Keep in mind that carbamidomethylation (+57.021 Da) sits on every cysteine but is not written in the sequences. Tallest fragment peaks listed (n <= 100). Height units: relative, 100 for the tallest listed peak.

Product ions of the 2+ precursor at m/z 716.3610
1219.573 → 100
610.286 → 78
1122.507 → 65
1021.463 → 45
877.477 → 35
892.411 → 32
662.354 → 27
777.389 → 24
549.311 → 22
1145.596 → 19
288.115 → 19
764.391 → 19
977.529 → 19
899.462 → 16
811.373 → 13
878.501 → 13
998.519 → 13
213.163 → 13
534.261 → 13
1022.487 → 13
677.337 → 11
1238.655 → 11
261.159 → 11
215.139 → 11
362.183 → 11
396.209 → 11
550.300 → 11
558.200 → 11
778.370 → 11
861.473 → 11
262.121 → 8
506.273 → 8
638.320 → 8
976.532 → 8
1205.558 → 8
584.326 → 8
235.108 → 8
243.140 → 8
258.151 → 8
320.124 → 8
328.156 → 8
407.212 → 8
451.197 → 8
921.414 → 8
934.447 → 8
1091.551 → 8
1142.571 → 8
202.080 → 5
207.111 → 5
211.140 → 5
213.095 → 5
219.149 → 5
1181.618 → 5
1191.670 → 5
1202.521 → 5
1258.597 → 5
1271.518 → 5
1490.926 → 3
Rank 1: IVPTEDDWSTLR
How sure: very high
Modifications: none
Molecular formula: C63H98N16O22
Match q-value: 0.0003
Measured neutral mass: 1430.707 Da
Fragment ions: 213.16 = b2 | 215.14 = internal TL | 610.29 = y10²⁺ | 662.35 = y5 | 777.39 = y6 | 892.41 = y7 | 1021.46 = y8 | 1122.51 = y9 | 1202.52 = y10-NH3 | 1219.57 = y10

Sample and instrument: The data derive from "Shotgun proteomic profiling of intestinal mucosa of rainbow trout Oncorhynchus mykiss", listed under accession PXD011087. Sampled organism(s): Oncorhynchus mykiss. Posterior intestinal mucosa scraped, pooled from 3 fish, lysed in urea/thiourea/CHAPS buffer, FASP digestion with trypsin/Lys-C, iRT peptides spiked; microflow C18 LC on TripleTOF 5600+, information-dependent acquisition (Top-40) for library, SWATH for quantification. Sample details: material: posterior intestinal mucosa; treatment: Yersinia ruckeri biotype 2 (A7959-11) bath exposure; time: 3 days post exposure; extract: FASP tryptic digest. Peptides were produced with trypsin as the protease. Instrument = TripleTOF 5600.